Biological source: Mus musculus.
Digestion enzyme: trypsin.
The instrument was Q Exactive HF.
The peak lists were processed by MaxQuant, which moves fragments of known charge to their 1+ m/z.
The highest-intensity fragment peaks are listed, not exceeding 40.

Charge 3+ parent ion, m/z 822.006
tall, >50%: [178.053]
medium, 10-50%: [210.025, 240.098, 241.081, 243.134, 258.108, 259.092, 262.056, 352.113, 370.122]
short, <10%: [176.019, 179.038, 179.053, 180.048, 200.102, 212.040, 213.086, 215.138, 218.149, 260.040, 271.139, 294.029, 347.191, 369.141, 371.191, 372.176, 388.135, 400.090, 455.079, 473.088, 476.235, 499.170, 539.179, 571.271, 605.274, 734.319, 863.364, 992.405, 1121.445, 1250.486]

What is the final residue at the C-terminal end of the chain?
K, lysine.

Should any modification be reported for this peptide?
No, none.

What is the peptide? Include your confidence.
#1 LEEAQEQEEQEEEEEEEEAK [confident, 99%]

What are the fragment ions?
243.13 -> b2; 370.12 -> internal EEE-H2O; 863.36 -> y7; 476.24 -> y4; 218.15 -> y2; 992.41 -> y8; 1121.45 -> y9; 734.32 -> y6; 605.27 -> y5; 215.14 -> a2; 347.19 -> y3; 1250.49 -> y10; 372.18 -> b3; 571.27 -> b5; 388.14 -> internal EEE

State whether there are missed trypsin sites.
None.

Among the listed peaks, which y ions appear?
y2, y3, y4, y5, y6, y7, y8, y9 and y10.